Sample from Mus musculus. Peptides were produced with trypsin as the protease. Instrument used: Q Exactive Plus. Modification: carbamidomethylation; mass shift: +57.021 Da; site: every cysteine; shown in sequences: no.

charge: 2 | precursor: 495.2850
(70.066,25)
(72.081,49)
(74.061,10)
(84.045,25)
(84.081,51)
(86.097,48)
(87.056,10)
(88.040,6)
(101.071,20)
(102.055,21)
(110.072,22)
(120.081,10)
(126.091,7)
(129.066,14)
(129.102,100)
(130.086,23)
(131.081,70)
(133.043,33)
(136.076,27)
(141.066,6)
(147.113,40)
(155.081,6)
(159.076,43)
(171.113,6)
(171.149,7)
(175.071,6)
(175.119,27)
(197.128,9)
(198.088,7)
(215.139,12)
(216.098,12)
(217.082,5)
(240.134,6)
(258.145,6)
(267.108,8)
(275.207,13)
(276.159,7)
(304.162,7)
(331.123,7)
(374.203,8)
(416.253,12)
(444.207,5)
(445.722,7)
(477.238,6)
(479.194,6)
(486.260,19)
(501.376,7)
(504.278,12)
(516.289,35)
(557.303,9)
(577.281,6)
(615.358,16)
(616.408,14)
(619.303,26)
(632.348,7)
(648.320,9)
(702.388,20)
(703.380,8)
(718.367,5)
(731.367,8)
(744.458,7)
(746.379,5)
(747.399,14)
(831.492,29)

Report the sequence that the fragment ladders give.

Given a precursor m/z of 495.2850 and a charge of 2+, the neutral mass equals 988.555 Da.

Stepping through the y ions from the C-terminus, beginning from water plus a proton (19.018):
y1 147.113: +128.095 = K
y2 275.207: +128.094 = K
y4 501.376: +226.169 = possibly L/I + L/I
y5 616.408: +115.032 = D
y6 744.458: +128.050 = Q
y7 831.492: +87.034 = S
Intact peptide (MH+) less the final y ion: 158.07 = maybe A + S, or G + T; order not shown

Sequence with mass gaps: <gap 158.07>SQD<gap 226.169>KK.

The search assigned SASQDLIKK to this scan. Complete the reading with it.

The gap of 158.07 is SA, calculated 158.069.
The gap of 226.169 is LI, calculated 226.168.
The whole peptide comes to 988.555 Da, against 988.555 measured.

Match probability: 0.99
Assigned peaks: 84.045 imm(Q-NH3); 84.081 imm(K-NH3); 86.097 imm(L/I); 88.040 imm(D); 101.071 imm(Q); 129.102 y1-H2O; 130.086 y1-NH3; 131.081 a2; 141.066 b2-H2O; 147.113 y1; 159.076 b2; 275.207 y2; 331.123 int SQD; 416.253 y7^2; 444.207 int SQDL; 501.376 y4; 616.408 y5; 744.458 y6; 831.492 y7